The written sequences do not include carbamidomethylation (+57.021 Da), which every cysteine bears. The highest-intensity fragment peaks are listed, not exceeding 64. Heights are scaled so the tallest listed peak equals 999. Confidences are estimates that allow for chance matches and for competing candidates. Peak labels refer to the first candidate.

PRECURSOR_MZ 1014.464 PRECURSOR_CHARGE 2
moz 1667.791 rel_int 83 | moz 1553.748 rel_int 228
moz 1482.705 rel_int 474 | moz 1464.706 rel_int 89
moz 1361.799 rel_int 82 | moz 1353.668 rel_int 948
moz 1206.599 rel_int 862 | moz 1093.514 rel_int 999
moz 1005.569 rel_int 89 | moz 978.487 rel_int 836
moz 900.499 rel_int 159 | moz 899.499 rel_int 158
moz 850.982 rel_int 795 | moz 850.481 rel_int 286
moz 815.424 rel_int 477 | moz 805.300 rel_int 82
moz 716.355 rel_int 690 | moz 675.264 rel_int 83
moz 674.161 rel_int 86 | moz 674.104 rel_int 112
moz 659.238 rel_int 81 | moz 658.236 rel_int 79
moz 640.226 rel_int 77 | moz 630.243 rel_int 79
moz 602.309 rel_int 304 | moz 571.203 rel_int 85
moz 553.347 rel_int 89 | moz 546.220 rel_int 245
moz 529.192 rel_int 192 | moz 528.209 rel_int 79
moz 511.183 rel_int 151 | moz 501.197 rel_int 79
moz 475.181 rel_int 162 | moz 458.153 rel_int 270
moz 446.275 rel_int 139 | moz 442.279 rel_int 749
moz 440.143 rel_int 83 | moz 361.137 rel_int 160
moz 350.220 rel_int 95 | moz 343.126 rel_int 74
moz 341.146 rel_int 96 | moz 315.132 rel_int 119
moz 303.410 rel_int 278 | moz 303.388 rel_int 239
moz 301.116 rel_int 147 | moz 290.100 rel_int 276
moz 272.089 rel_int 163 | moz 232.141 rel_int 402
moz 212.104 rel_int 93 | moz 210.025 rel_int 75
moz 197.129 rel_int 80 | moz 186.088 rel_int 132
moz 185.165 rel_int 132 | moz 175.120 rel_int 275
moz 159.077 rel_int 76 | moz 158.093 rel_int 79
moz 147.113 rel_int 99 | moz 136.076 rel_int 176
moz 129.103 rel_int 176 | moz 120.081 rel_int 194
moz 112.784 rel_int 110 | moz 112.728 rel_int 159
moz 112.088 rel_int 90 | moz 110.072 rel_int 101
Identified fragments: y1 +R (175.120) | y2 +G (232.141) | y4 +PI (442.279) | y5 +C (602.309) | y6 +N (716.355) | y7 +V (815.424) | y8 +Y (978.487) | y9 +D (1093.514) | y10 +L (1206.599) | y11 +F (1353.668) | y12 +E (1482.705) | y13 +A (1553.748) | y14 +N (1667.791) | b3 +SSD (290.100) | b4 +A (361.137) | b5 +N (475.181) | b6 +A (546.220) | b7 +E (675.264) | y1-NH3 (158.093) | y12-H2O (1464.706) | b3-H2O (272.089) | b4-H2O (343.126) | b5-NH3 (458.153) | b6-H2O (528.209) | b6-NH3 (529.192) | b7-NH3 (658.236) | b8-NH3 (805.300) | internal AN (186.088) | internal DAN (301.116) | internal NAE (315.132) | immonium R-NH3 (112.088) | immonium F (120.081) | immonium Y (136.076)
Possible peptides:
#1 SSDANAEFLDYVNCPIGR | 99%
Modifications: only the fixed ones
Molecular formula: C86H130N24O31S
Calculated mass: 2026.9055 Da
Matched intensity: 70%
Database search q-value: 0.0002
Measured neutral mass: 2026.913 Da
Residues whose order the peaks leave open: S1-D3, P15-I16

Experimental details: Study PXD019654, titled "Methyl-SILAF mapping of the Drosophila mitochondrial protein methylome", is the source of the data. The biological material was derived from Drosophila melanogaster. Protease for the digest: trypsin. Precursor fragmentation: HCD.